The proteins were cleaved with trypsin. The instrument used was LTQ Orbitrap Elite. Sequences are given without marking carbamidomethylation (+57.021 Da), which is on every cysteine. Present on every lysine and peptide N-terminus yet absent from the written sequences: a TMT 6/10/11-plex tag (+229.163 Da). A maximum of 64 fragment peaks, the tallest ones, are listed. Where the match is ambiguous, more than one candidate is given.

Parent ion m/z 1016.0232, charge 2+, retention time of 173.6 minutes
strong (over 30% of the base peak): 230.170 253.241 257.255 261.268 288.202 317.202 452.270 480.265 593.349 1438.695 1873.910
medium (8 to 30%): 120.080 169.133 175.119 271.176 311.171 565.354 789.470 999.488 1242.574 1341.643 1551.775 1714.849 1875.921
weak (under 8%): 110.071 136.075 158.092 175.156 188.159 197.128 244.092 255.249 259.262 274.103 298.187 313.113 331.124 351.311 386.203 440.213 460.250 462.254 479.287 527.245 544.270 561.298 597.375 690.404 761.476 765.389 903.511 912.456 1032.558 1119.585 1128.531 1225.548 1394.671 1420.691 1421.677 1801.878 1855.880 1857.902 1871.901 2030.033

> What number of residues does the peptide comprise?
Length: 16 residues.

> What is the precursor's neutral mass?
Neutral mass: 2030.032 Da; formula: (m/z − 1.00728) × 2.

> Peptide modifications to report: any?
No reportable modification.

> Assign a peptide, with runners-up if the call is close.
SYLPVNESFGFTGDLR, probability 99%

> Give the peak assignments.
y1 175.12
y2 288.20
y4 460.25
y5 561.30
y7 765.39
y8 912.46
y9 999.49
y10 1128.53
y11 1242.57
y12 1341.64
y13 1438.70
y14 1551.78
y15 1714.85
b1 317.20
b2 480.27
b3 593.35
b4 690.40
b5 789.47
b6 903.51
b7 1032.56
b8 1119.59
y1-NH3 158.09
y2-NH3 271.18
y3-NH3 386.20
y5-NH3 544.27
y11-NH3 1225.55
y13-H2O 1420.69
y13-NH3 1421.68
b2-H2O 462.25
a2 452.27
a3 565.35
a5 761.48
PV-CO internal 169.13
PV internal 197.13
NE internal 244.09
TGD internal 274.10
PVN internal 311.17
NES-H2O internal 313.11
NES internal 331.12
PVNE internal 440.21
PVNES internal 527.25
immonium F 120.08
immonium Y 136.08
whole tag 230.17

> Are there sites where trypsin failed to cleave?
Zero missed sites.

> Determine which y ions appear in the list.
y1, y2, y4, y5, y7, y8, y9, y10, y11, y12, y13, y14 and y15.